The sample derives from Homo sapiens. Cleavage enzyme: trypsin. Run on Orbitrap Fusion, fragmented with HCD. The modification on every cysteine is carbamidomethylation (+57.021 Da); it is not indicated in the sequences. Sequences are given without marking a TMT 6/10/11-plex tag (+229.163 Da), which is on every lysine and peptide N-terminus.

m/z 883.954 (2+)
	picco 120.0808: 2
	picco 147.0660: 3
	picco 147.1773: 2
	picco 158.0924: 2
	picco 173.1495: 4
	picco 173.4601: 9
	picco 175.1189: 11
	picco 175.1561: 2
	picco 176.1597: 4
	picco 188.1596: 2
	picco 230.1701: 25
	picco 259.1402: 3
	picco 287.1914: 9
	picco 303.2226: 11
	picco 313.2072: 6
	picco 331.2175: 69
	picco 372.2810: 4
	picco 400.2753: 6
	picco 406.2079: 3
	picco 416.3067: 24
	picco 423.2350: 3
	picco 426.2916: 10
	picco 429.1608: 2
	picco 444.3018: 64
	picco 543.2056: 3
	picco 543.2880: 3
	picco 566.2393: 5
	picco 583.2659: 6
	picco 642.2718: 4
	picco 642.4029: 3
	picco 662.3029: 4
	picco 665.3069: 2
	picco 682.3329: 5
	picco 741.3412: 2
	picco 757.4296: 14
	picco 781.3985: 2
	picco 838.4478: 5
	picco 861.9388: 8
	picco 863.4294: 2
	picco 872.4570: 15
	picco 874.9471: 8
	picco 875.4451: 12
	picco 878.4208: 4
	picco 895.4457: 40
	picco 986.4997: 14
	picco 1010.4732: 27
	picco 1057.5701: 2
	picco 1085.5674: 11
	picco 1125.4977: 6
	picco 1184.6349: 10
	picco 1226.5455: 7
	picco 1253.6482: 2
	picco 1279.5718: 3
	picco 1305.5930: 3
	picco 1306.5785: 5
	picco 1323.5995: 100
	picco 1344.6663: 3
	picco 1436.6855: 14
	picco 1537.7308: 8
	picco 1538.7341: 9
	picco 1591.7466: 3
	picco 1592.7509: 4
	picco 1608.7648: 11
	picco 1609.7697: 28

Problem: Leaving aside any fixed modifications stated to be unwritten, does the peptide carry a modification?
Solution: No.

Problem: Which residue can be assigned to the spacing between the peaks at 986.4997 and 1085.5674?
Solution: The spacing comes out at 99.0677. That corresponds to valine (V), residue mass 99.0684.

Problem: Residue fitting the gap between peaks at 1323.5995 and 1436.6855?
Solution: It works out to 113.0860, which fits leucine or isoleucine (L/I) (residue mass 113.0841).

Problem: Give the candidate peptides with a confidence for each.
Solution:
1. TIPTDDNVVCFTR (confident)

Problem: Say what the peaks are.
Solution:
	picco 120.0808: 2 [immonium F]
	picco 147.0660: 3 [none]
	picco 147.1773: 2 [none]
	picco 158.0924: 2 [y1-NH3]
	picco 173.1495: 4 [none]
	picco 173.4601: 9 [none]
	picco 175.1189: 11 [y1]
	picco 175.1561: 2 [none]
	picco 176.1597: 4 [none]
	picco 188.1596: 2 [none]
	picco 230.1701: 25 [cleaved tag]
	picco 259.1402: 3 [y2-NH3]
	picco 287.1914: 9 [none]
	picco 303.2226: 11 [a1]
	picco 313.2072: 6 [none]
	picco 331.2175: 69 [b1]
	picco 372.2810: 4 [none]
	picco 400.2753: 6 [none]
	picco 406.2079: 3 [y3-NH3]
	picco 416.3067: 24 [a2]
	picco 423.2350: 3 [y3]
	picco 426.2916: 10 [b2-H2O]
	picco 429.1608: 2 [int PTDD]
	picco 444.3018: 64 [b2]
	picco 543.2056: 3 [int PTDDN]
	picco 543.2880: 3 [none]
	picco 566.2393: 5 [y4-NH3]
	picco 583.2659: 6 [y4]
	picco 642.2718: 4 [int PTDDNV]
	picco 642.4029: 3 [b4]
	picco 662.3029: 4 [y11²⁺]
	picco 665.3069: 2 [y5-NH3]
	picco 682.3329: 5 [y5]
	picco 741.3412: 2 [none]
	picco 757.4296: 14 [b5]
	picco 781.3985: 2 [y6]
	picco 838.4478: 5 [none]
	picco 861.9388: 8 [none]
	picco 863.4294: 2 [none]
	picco 872.4570: 15 [b6]
	picco 874.9471: 8 [precursor-H2O²⁺]
	picco 875.4451: 12 [precursor-NH3²⁺]
	picco 878.4208: 4 [y7-NH3]
	picco 895.4457: 40 [y7]
	picco 986.4997: 14 [b7]
	picco 1010.4732: 27 [y8]
	picco 1057.5701: 2 [a8]
	picco 1085.5674: 11 [b8]
	picco 1125.4977: 6 [y9]
	picco 1184.6349: 10 [b9]
	picco 1226.5455: 7 [y10]
	picco 1253.6482: 2 [none]
	picco 1279.5718: 3 [none]
	picco 1305.5930: 3 [y11-H2O]
	picco 1306.5785: 5 [y11-NH3]
	picco 1323.5995: 100 [y11]
	picco 1344.6663: 3 [b10]
	picco 1436.6855: 14 [y12]
	picco 1537.7308: 8 [none]
	picco 1538.7341: 9 [none]
	picco 1591.7466: 3 [none]
	picco 1592.7509: 4 [none]
	picco 1608.7648: 11 [none]
	picco 1609.7697: 28 [none]